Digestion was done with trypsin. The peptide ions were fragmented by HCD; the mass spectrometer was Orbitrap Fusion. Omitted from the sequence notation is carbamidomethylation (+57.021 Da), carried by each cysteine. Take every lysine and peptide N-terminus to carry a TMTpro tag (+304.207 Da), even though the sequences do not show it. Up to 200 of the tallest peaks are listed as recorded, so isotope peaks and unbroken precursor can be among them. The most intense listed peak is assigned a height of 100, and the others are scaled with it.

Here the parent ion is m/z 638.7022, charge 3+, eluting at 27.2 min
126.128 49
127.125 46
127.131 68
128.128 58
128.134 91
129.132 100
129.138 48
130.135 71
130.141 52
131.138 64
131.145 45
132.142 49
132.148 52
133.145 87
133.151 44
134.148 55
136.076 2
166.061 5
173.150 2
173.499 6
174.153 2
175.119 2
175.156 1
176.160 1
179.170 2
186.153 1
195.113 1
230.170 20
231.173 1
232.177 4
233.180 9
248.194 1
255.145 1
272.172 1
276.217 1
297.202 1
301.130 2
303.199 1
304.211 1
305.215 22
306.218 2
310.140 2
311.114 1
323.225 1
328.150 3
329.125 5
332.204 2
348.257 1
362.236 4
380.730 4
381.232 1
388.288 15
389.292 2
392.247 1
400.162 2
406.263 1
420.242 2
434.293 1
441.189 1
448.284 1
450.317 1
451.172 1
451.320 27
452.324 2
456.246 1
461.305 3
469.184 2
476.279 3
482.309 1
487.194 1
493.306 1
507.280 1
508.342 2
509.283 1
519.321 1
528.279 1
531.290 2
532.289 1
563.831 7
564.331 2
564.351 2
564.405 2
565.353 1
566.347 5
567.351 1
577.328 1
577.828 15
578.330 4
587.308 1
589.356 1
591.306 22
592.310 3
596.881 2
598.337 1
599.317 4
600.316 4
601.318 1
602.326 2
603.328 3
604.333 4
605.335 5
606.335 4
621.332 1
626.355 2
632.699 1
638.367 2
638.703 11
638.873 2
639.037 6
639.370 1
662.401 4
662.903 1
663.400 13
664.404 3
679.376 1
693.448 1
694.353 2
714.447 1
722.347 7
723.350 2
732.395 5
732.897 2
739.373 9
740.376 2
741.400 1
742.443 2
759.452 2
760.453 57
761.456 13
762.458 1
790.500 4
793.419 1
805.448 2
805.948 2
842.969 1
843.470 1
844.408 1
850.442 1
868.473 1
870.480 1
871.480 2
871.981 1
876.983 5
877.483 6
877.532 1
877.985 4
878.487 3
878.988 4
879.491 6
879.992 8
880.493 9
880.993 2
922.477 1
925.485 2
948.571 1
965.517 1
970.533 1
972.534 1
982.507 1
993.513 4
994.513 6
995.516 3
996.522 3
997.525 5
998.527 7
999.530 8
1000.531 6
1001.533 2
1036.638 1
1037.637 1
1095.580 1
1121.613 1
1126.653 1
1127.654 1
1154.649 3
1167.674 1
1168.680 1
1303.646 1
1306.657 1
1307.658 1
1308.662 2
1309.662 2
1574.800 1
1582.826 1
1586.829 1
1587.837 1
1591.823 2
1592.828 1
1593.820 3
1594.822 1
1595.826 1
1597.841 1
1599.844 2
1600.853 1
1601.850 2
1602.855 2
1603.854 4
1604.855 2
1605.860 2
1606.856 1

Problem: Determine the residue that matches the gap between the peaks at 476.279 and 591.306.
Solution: Difference 115.027, in line with aspartate (D) (residue mass 115.027).

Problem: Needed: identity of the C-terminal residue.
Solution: Lysine [K].

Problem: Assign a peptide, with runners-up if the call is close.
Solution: GNDMKPPDK - 99%

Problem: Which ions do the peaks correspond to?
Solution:
129.13 → tag reporter
128.13 → tag reporter
133.15 → tag reporter
130.14 → tag reporter
127.13 → tag reporter
131.14 → tag reporter
128.13 → tag reporter
760.45 → y4
134.15 → tag reporter
130.14 → tag reporter
132.15 → tag reporter
132.14 → tag reporter
126.13 → tag reporter
129.14 → tag reporter
127.13 → tag reporter
131.15 → tag reporter
133.15 → tag reporter
451.32 → y1
305.22 → cleaved tag
591.31 → b3
577.83 → b5^2+
663.40 → y3
761.46 → y4 M+1
638.70 → p^3+
722.35 → b4
639.04 → p^3+ M+1
566.35 → y2
732.40 → b8^2+
578.33 → b5^2+ M+1
662.40 → y6^2+
380.73 → y4^2+
362.24 → b1
1154.65 → b5
592.31 → b3 M+1
476.28 → b2
664.40 → y3 M+1
742.44 → y4-H2O
732.90 → b8^2+ M+1
596.88 → y5^2+
310.14 → int PPD
694.35 → a4
452.32 → y1 M+1
626.36 → b6^2+
332.20 → y3^2+
306.22 → cleaved tag M+1
723.35 → b4 M+1
762.46 → y4 M+2
639.37 → p^3+ M+2
662.90 → y6^2+ M+1
1126.65 → a5
381.23 → y4^2+ M+1
632.70 → p-H2O^3+
793.42 → int NDMK
1127.65 → a5 M+1
448.28 → a2
567.35 → y2 M+1
434.29 → y1-NH3
679.38 → int DMK

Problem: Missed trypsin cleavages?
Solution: No, none.

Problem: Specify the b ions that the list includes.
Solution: b1, b2, b3, b4, b5, b6 and b8.

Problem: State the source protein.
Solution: G protein-regulated inducer of neurite outgrowth 1 (Gprin1, A0A8I6AJM0), residues 224 to 232.